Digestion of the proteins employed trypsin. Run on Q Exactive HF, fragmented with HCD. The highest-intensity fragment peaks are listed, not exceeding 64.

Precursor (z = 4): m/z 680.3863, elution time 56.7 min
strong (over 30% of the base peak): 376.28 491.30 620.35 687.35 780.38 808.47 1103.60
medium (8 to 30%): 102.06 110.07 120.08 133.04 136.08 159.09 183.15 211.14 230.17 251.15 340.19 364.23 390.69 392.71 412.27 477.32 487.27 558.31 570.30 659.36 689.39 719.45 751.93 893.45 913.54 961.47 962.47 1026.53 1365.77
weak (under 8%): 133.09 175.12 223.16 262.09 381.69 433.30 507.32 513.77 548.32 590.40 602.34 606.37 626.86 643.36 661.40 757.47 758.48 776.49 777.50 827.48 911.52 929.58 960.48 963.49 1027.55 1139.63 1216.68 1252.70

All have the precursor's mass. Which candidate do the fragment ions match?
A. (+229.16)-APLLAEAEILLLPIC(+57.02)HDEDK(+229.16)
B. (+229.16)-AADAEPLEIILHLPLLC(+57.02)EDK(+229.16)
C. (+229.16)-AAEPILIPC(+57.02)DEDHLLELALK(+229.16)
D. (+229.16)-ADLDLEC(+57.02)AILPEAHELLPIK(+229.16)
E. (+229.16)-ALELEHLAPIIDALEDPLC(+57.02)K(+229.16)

(+229.16)-AADAEPLEIILHLPLLC(+57.02)EDK(+229.16) (B). Matched ions (b and y): 3 for A, 19 for B, 1 for C, 1 for D and 3 for E.

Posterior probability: 0.99
What each peak is: 102.06 = immonium E | 110.07 = immonium H | 133.04 = immonium C(cam) | 183.15 = int. PL-CO | 211.14 = int. PL | 223.16 = int. LH-CO | 230.17 = cleaved tag | 251.15 = int. LH | 340.19 = int. EPL | 364.23 = int. ILH | 376.28 = y1 | 381.69 = y4-H2O^2 | 390.69 = y4^2 | 477.32 = int. IILH | 487.27 = b3 | 491.30 = y2 | 558.31 = b4 | 602.34 = y3-H2O | 620.35 = y3 | 659.36 = a5 | 687.35 = b5 | 751.93 = b12^2 | 780.38 = y4 | 808.47 = b13^2 | 893.45 = y5 | 911.52 = y13^2 | 913.54 = b15^2 | 1026.53 = b8 | 1103.60 = y7 | 1139.63 = b9 | 1216.68 = y8 | 1252.70 = b10 | 1365.77 = b11